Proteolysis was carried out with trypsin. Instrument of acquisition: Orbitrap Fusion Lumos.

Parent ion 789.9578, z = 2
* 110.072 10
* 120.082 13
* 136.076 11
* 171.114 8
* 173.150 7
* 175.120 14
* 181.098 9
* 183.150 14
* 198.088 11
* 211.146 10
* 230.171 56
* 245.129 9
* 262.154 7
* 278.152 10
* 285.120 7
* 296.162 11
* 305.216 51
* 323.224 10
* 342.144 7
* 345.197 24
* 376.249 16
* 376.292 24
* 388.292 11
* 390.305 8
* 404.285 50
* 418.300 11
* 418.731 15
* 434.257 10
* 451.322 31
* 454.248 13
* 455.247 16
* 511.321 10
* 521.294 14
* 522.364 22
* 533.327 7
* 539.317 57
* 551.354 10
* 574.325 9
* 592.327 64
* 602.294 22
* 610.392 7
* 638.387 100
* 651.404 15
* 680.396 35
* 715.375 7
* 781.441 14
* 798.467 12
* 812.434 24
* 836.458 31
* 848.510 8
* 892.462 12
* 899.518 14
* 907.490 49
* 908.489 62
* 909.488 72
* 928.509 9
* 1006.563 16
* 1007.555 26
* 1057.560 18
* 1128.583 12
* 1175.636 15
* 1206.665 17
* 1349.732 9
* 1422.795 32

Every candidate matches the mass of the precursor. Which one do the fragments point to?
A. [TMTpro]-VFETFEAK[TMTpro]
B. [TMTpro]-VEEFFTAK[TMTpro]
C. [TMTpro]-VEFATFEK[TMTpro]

A = [TMTpro]-VFETFEAK[TMTpro].

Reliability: 99%
Interpreted peaks:
  451.32 y1
  522.36 y2
  651.40 y3
  798.47 y4
  899.52 y5
  1175.64 y7
  404.29 b1
  551.35 b2
  680.40 b3
  781.44 b4
  928.51 b5
  1057.56 b6
  1128.58 b7
  376.29 a1
  120.08 immonium F
  305.22 tag ion
Probably co-isolated: [TMTpro]-AYVPLESPPTVPPLPNESR/3 at m/z 789.77, with y1 175.12, y2 262.15, b2 539.32, y5 602.29, b3 638.39, y6 715.38, y7 812.43, y8 909.49